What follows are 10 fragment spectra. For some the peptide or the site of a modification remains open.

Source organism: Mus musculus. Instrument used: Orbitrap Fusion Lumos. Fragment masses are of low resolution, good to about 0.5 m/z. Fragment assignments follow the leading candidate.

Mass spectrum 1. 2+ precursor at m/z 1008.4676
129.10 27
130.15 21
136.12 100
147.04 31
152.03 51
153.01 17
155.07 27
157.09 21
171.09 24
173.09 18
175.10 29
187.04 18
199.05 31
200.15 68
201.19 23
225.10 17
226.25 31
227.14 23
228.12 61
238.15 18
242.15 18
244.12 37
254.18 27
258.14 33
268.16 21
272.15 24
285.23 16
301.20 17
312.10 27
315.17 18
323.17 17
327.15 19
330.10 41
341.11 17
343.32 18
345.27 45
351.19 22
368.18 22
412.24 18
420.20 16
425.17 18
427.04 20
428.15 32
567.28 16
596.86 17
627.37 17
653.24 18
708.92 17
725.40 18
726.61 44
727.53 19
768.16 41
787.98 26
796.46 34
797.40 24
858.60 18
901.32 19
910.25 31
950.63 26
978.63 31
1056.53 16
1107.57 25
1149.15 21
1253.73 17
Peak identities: no assignments
Top candidate: not identified

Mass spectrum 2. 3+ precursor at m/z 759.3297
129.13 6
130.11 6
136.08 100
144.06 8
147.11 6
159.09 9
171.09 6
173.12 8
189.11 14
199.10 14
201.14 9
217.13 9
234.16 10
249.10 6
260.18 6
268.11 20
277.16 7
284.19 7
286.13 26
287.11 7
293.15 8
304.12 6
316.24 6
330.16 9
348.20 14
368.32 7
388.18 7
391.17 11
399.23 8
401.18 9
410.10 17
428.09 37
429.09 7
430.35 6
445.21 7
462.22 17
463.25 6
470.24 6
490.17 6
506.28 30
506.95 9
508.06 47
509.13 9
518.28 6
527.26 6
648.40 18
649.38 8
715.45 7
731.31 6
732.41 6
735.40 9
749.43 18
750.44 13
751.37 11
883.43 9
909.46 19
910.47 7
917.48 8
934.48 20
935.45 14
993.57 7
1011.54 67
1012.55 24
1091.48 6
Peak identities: y1-H2O (129.13) | y1 (147.11) | imm. W (159.09) | a2 (189.11) | b2-H2O (199.10) | b2 (217.13) | y2 (234.16) | b3-H2O (286.13) | b3 (304.12) | y3-H2O (330.16) | y3 (348.20) | b4-H2O (399.23) | y4-NH3 (445.21) | y4 (462.22) | y4 iso1 (463.25) | b5 (518.28) | y5 (648.40) | y5 iso1 (649.38) | y6-NH3 (732.41) | y6 (749.43) | y8-NH3 (917.48) | y8 (934.48) | y8 iso1 (935.45)
Top candidate: DTSLTSGS(ph)PTSDLGQTWNNSK
Confidence: possible
Close rivals: DTSLTS(ph)GSPTSDLGQTWNNSK, unlikely; DTSLTSGSPTS(ph)DLGQTWNNSK, unlikely; DTSLTSGSPT(ph)SDLGQTWNNSK, unlikely
The fragments leave the site open.

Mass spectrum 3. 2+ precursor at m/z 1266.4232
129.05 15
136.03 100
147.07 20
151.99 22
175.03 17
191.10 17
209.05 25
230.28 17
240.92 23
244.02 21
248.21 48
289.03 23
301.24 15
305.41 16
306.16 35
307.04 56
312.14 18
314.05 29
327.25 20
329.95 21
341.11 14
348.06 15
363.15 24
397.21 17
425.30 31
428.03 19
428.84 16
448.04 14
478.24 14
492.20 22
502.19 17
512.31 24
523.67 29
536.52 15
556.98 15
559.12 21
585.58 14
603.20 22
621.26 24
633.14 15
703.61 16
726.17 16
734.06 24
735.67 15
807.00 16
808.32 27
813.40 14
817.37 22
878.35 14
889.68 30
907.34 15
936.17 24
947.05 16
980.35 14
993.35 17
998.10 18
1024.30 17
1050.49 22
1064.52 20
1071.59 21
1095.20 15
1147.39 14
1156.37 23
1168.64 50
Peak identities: y1-H2O (129.05) | y1 (147.07) | y2 (248.21) | b3-H3PO4 (314.05) | y3 (363.15) | y4 (492.20) | y5-H2O (603.20) | y5 (621.26) | y16-H3PO4^2+ (889.68) | y9 (993.35) | y10 (1050.49)
Top candidate: DES(ph)EDT(ph)KEEEEGGEGEEEDTK with an M+1 precursor
Confidence: confident

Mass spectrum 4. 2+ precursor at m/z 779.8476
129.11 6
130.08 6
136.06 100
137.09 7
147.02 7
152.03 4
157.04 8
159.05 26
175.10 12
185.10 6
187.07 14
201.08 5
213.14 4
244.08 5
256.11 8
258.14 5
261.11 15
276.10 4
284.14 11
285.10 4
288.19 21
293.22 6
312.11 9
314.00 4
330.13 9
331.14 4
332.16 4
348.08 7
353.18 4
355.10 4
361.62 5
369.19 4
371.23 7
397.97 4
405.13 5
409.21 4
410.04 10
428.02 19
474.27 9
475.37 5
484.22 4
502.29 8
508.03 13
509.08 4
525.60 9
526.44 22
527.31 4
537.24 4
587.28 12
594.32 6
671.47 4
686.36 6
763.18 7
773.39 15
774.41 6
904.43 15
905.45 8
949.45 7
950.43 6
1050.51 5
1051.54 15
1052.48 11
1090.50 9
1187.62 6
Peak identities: y1-H2O (129.11) | y1-NH3 (130.08) | y1 (147.02) | b2 (187.07) | b3-H2O (256.11) | y2-H2O (258.14) | y2 (276.10) | b4-H2O (353.18) | b4 (371.23) | y3 (405.13) | y4-H3PO4 (474.27) | y5-H3PO4 (587.28) | y10-H3PO4^2+ (594.32) | y6-H3PO4 (686.36) | y7-H3PO4 (773.39) | y7-H3PO4 iso1 (774.41) | y8-H3PO4 (904.43) | y8-H3PO4 iso1 (905.45) | y9-H3PO4 (1090.50) | y10-H3PO4 (1187.62)
Top candidate: SVSPWMSVLS(ph)EEK
Confidence: probable
Close rivals: SVSPWMS(ph)VLSEEK, unlikely
The fragments leave the site open.

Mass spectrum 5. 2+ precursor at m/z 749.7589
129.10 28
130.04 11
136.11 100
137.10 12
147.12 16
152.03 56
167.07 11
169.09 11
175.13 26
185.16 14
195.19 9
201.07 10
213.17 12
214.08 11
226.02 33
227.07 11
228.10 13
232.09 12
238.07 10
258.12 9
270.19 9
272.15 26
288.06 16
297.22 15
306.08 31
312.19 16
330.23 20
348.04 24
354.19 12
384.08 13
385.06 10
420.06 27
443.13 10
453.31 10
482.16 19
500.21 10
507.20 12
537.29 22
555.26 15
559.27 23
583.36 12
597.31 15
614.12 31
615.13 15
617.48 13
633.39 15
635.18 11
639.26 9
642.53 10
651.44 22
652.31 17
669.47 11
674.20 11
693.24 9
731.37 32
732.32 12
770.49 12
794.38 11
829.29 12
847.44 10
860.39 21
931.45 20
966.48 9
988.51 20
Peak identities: y1 (175.13) | b3-H3PO4 (228.10) | b6-H3PO4 (443.13) | y5-H3PO4 (559.27) | y5-H2O (639.26) | y6-H3PO4 (674.20) | y7-H3PO4 (731.37) | y7-H3PO4 iso1 (732.32) | y7 (829.29) | y8-H3PO4 (860.39) | y9-H3PO4 (931.45) | y10-H3PO4 (988.51)
Top candidate: S(ph)ASSGAEGDVSS(ph)ER
Confidence: unlikely
Close rivals: S(ph)ASSGAEGDVS(ph)SER, unlikely; SAS(ph)SGAEGDVSS(ph)ER, unlikely; SAS(ph)SGAEGDVS(ph)SER, unlikely
The fragments leave the site open.

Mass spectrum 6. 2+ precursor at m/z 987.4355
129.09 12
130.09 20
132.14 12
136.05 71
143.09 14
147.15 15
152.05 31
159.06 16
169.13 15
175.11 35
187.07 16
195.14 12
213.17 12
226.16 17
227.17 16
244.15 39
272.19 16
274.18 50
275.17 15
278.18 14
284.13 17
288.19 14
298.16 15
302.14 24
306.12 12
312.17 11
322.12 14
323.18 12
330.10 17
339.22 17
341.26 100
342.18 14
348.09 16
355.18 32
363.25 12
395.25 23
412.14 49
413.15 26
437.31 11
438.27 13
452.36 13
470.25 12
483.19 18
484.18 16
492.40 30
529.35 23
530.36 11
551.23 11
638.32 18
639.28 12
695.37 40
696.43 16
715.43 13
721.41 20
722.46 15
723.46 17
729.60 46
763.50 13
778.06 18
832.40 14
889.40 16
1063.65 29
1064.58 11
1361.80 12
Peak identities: no assignments
Top candidate: not identified

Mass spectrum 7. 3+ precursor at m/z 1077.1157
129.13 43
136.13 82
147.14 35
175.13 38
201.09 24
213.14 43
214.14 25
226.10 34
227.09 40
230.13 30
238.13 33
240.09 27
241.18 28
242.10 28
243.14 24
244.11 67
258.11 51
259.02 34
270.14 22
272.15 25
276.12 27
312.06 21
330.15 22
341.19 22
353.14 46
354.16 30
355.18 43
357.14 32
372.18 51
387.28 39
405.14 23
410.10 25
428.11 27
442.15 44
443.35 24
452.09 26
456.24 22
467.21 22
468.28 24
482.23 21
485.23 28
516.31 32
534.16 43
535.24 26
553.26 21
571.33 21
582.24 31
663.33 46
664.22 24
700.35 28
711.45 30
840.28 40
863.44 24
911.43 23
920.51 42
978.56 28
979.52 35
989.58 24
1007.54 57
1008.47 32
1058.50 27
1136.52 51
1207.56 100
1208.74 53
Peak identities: no assignments
Top candidate: unassigned

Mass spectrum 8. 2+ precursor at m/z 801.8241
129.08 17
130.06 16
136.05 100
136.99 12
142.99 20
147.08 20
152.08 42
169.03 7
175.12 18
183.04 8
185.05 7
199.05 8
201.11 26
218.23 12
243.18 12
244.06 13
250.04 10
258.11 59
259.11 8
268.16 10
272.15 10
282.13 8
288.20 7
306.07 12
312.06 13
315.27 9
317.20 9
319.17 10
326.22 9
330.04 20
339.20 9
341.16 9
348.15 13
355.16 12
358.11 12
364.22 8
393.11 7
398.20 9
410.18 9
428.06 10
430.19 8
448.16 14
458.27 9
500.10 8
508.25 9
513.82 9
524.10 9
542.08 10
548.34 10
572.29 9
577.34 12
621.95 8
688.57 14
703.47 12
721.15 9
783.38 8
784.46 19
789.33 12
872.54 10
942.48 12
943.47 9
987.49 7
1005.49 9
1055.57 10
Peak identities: y1-H2O (129.08) | b2 (142.99) | y1 (147.08) | y2-NH3 (201.11) | y2 (218.23) | b3 (258.11) | y3 (319.17) | y4-H2O (430.19) | y4 (448.16) | b5 (500.10) | y5 (577.34) | y7-H3PO4 (789.33) | y9-H3PO4 (1005.49)
Top candidate: AADLEDTT(ph)EEETAK
Confidence: likely
Close rivals: AADLEDT(ph)TEEETAK, unlikely
The fragments leave the site open.

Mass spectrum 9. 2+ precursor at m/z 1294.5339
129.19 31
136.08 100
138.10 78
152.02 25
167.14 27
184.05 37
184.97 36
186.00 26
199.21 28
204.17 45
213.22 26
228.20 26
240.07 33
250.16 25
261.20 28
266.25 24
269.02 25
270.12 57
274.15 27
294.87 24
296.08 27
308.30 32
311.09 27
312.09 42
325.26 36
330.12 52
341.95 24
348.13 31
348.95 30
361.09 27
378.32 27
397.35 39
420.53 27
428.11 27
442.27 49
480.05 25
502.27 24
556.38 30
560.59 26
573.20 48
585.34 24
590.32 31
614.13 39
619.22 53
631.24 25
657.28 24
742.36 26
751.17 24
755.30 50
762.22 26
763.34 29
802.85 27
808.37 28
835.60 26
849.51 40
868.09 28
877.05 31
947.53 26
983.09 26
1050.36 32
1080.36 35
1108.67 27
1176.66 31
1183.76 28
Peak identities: no assignments
Top candidate: none found

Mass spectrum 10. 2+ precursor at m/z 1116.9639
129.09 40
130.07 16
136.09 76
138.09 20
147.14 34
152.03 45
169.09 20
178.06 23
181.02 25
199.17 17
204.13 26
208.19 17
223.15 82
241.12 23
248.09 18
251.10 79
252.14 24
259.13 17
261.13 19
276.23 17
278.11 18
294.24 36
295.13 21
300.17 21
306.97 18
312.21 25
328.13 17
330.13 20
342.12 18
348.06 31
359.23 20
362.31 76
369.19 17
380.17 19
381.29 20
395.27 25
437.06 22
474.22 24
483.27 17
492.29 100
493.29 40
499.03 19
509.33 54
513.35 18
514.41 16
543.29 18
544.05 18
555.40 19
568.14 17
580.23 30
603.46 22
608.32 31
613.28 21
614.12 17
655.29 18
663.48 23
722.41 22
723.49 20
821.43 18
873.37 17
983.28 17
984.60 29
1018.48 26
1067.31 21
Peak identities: no assignments
Top candidate: not identified